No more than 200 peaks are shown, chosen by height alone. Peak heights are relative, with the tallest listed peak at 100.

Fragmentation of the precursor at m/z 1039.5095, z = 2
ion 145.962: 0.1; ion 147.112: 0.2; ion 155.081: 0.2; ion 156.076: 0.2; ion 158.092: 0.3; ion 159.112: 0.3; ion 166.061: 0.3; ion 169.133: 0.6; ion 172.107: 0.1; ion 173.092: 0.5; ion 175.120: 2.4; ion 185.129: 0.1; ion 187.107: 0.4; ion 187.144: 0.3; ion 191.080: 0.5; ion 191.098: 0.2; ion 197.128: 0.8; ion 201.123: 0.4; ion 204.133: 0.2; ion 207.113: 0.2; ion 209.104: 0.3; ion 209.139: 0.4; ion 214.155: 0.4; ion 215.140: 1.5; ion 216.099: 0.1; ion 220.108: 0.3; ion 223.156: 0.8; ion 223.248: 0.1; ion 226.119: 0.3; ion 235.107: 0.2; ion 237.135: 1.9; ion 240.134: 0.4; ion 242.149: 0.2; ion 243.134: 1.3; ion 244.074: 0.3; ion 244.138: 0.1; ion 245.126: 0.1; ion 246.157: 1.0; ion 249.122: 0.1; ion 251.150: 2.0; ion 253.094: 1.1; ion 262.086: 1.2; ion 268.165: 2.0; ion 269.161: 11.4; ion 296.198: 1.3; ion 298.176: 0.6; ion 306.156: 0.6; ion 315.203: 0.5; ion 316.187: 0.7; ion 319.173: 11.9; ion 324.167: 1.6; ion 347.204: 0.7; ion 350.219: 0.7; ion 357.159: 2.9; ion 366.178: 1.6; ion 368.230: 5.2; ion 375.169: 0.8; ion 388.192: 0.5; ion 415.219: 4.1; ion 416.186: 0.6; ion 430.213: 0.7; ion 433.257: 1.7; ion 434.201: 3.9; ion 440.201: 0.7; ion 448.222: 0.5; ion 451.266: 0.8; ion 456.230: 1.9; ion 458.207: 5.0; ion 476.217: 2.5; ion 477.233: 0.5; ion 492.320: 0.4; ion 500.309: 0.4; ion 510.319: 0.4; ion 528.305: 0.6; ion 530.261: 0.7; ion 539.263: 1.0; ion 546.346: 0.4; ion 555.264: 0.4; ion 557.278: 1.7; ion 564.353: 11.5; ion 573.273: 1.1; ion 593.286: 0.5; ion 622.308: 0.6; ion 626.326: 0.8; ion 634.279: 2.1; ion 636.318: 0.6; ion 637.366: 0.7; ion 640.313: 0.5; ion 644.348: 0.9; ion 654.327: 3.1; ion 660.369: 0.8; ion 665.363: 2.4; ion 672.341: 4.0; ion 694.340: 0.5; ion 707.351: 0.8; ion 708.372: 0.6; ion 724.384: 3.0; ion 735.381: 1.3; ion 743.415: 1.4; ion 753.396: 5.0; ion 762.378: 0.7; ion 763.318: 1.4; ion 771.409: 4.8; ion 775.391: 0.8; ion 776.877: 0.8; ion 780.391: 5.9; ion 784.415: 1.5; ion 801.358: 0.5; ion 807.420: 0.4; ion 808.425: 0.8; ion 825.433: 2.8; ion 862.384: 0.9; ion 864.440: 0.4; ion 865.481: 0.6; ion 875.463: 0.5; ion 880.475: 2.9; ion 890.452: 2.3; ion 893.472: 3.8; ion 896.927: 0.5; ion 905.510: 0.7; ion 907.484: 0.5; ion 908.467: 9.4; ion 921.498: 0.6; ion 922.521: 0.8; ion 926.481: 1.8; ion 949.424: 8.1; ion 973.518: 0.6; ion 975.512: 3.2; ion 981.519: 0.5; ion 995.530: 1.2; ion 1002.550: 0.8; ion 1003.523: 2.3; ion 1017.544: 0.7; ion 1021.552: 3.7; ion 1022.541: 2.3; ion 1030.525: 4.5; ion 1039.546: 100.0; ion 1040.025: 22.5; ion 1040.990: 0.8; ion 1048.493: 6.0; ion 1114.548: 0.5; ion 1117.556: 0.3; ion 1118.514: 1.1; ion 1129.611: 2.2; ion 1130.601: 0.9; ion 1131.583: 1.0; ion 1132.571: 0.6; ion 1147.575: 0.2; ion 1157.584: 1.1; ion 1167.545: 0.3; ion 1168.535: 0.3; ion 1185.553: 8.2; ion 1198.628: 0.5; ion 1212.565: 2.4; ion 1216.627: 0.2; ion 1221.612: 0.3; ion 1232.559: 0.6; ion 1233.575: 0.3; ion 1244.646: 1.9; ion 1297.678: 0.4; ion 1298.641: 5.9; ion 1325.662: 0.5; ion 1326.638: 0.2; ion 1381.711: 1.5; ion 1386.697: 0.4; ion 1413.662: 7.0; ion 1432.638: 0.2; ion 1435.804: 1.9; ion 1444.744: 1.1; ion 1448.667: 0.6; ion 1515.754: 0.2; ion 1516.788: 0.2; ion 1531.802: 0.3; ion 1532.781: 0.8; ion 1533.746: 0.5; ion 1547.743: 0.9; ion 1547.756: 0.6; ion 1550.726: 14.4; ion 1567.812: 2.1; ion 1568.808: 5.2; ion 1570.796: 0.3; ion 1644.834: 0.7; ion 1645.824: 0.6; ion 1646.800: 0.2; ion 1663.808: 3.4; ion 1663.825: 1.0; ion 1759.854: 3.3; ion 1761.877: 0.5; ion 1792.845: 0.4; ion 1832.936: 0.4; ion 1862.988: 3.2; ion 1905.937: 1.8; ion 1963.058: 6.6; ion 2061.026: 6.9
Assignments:
ion	m/z
b2-18	155.08
y1-17	158.09
b2	173.09
y1	175.12
y2-17	245.13
b3-18	268.17
int. HVS-18	306.16
y3	319.17
int. HVS	324.17
int. LHV	350.22
int. IHD	366.18
b4	415.22
y4-18	416.19
y4	434.20
a5	500.31
b5	528.31
y6	634.28
a6	637.37
b6	665.36
b7-18	762.38
y7	763.32
b7	780.39
a8	865.48
b8-18	875.46
b8	893.47
y16^2	896.93
y9	949.42
b9	1030.53
y10	1048.49
b10	1129.61
y11-18	1167.55
y11	1185.55
b11-18	1198.63
b11	1216.63
y12	1298.64
y13	1413.66
b13	1444.74
y14	1550.73
b15	1644.83
b15 iso1	1645.82
y15	1663.81
b16	1759.85
y16	1792.85
y17	1905.94
Peptide: ATLEIHDLHVSVEAEN[+0.9840]GSR (confidence 0.99)
Theoretical neutral mass: 2077.0076 Da; Error: -1.5 ppm; Protein: ABC transporter domain-containing protein (SRIMR7_31535, A0ABY3Z8R0); Position in protein: 2-20; Organism: Streptomyces rimosus; Observed mass: 2077.004 Da

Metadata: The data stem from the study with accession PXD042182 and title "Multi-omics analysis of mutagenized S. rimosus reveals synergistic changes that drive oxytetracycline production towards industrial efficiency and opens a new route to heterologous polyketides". The sample comes from Streptomyces rimosus subsp. rimosus. The sample: material: cells. The digest was prepared with trypsin. Mass spectrometer: Q Exactive HF. Charge deconvolution was applied to those fragments whose charge was readable.